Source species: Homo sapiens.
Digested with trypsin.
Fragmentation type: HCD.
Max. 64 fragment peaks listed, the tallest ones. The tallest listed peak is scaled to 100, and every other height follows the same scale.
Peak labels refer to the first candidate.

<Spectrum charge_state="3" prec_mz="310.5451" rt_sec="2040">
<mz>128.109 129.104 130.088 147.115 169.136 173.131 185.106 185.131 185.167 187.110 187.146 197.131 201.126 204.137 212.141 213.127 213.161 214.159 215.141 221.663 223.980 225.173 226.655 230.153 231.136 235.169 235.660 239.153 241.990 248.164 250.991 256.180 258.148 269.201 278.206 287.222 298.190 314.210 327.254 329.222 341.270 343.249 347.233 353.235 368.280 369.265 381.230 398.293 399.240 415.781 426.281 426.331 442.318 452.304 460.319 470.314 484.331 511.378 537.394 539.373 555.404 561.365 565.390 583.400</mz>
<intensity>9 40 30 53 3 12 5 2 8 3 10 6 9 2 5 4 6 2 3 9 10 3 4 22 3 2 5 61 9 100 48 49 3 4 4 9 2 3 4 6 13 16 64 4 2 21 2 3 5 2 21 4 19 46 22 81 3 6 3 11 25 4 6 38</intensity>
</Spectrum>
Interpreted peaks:
  129.104 y(1)-H2O
  130.088 y(1)-NH3
  147.115 y(1)
  173.131 internal-VT-CO
  185.167 internal-LV-CO
  187.146 internal-IT-CO
  197.131 internal-IT-H2O
  201.126 internal-VT
  213.161 internal-LV
  215.141 internal-IT
  226.655 b(4)-H2O++
  230.153 y(2)-H2O
  231.136 y(2)-NH3
  235.660 b(4)++
  239.153 b(2)-NH3
  248.164 y(2)
  256.180 b(2)
  314.210 internal-TLV
  329.222 y(3)-H2O
  341.270 a(3)
  347.233 y(3)
  369.265 b(3)
  415.781 y(7)++
  442.318 a(4)
  452.304 b(4)-H2O
  460.319 y(4)
  470.314 b(4)
  484.331 internal-RITL
  555.404 a(5)
  561.365 y(5)
  565.390 b(5)-H2O
  583.400 b(5)
First choice: VRITLVTK [99%]
Modifications: none
Calculated mass: 928.6070 Da
Precursor mass error: +7.0 ppm
Matched intensity: 78%
Organism: Homo sapiens
Order taken from the database: none